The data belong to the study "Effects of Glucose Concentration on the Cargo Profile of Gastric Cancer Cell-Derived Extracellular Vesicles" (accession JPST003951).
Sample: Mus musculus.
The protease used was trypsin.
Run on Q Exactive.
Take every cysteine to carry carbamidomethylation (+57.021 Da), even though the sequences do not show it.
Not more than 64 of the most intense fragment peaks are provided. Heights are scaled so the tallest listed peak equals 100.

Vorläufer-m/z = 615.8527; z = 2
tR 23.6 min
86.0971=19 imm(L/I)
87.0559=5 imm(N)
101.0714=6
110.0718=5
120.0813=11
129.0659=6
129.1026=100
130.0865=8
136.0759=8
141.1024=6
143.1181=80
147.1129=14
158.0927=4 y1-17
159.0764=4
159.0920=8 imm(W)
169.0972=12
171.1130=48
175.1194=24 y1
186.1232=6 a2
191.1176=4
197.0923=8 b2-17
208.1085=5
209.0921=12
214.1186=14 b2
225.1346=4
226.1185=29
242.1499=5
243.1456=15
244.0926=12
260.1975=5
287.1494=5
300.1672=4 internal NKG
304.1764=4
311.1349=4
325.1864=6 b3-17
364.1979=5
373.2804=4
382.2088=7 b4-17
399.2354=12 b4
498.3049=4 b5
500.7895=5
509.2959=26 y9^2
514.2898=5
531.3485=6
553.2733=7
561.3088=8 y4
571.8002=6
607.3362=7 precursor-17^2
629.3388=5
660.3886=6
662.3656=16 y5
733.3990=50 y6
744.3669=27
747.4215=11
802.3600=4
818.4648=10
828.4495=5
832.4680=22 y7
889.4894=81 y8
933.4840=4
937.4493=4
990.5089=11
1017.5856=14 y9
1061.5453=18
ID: VNKGVATSWLR
Confidence: high, 99%
Runners-up: none in contention
PTMs: none; Chemical formula: C55H91N17O15; Monoisotopic mass: 1229.6881 Da; Backbone bonds with an ion: 7 of 10; From protein: NADPH--cytochrome P450 reductase (Por, P37040); Taxon: Mus musculus; Stretches of unproven order: V1-N2, S8-L10